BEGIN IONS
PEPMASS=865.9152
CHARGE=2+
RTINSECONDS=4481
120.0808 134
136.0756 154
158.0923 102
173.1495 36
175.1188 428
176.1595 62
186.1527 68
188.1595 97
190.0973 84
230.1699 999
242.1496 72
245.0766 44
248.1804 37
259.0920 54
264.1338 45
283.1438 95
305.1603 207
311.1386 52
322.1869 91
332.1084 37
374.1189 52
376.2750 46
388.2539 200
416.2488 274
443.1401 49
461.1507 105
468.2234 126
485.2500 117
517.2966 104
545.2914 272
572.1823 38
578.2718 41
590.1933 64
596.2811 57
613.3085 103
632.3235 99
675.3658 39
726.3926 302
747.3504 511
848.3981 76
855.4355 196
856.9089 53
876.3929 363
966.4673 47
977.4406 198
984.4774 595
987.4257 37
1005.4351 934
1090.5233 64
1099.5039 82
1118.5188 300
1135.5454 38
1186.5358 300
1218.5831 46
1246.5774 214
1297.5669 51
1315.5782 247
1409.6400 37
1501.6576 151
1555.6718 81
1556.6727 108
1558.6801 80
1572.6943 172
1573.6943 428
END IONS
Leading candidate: [TMT6plex]-WESDEEIQYFR
Reliability: firm
Modifications: a TMT 6/10/11-plex tag on the N-terminus | Chemical formula: C76[13C]4H112N17[15N]O25 | Theoretical neutral mass: 1729.8151 Da | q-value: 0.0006 | Protein: N-acyl-aliphatic-L-amino acid amidohydrolase (Dmel\CG6465, Q9I7K3) | Precursor neutral mass: 1729.816 Da | Residues whose order the peaks leave open: none
Peak assignments: 120.08 = immonium F | 136.08 = immonium Y | 158.09 = y1-NH3 | 175.12 = y1 | 230.17 = cleaved tag | 242.15 = int IQ | 245.08 = int DE | 259.09 = int EE | 283.14 = int YF-CO | 305.16 = y2-NH3 | 311.14 = int YF | 322.19 = y2 | 332.11 = int ESD | 374.12 = int DEE | 388.25 = a1 | 416.25 = b1 | 461.15 = int ESDE | 468.22 = y3-NH3 | 485.25 = y3 | 517.30 = a2 | 545.29 = b2 | 596.28 = y4-NH3 | 613.31 = y4 | 632.32 = b3 | 726.39 = y5 | 747.35 = b4 | 848.40 = a5 | 855.44 = y6 | 856.91 = parent-H2O²⁺ | 876.39 = b5 | 966.47 = y7-H2O | 977.44 = a6 | 984.48 = y7 | 987.43 = b6-H2O | 1005.44 = b6 | 1090.52 = a7 | 1099.50 = y8 | 1118.52 = b7 | 1186.54 = y9 | 1218.58 = a8 | 1246.58 = b8 | 1297.57 = y10-H2O | 1315.58 = y10 | 1409.64 = b9

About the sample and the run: Derived from Drosophila melanogaster. Sample details: run type: fraction series; strain: w1118; material: thorax (skeletal muscle), male; mixed conditions: age 1 week and 8 weeks; fraction: 7. Proteolysis was carried out with trypsin. MS2 spectra: HCD, acquired on Orbitrap Fusion.